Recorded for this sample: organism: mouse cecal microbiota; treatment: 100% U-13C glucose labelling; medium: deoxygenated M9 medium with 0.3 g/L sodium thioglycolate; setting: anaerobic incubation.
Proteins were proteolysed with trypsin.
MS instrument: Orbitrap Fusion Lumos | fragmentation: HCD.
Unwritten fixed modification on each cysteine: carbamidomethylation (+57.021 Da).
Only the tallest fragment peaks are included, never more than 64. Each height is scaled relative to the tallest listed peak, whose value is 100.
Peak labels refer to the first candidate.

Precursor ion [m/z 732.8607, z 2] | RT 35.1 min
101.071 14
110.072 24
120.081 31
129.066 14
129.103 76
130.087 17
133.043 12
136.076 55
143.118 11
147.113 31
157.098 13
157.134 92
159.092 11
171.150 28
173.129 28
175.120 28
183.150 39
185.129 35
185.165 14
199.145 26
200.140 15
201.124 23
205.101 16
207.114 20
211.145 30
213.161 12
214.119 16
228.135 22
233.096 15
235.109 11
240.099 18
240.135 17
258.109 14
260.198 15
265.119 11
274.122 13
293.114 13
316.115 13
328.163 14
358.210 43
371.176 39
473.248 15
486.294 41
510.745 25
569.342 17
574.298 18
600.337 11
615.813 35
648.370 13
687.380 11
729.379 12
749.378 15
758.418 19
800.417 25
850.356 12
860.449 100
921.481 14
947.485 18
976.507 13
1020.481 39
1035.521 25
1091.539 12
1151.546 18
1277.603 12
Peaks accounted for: 175.120 -> y1 | 648.370 -> y6 | 860.449 -> y8 | 1020.481 -> y9 | 510.745 -> y9++ | 615.813 -> y11++ | 235.109 -> b2 | 207.114 -> a2 | 371.176 -> PLC internal | 133.043 -> imm C(cam) | 136.076 -> imm Y
Likeliest peptide: YAPLCPDTIATSR
P(correct): 80%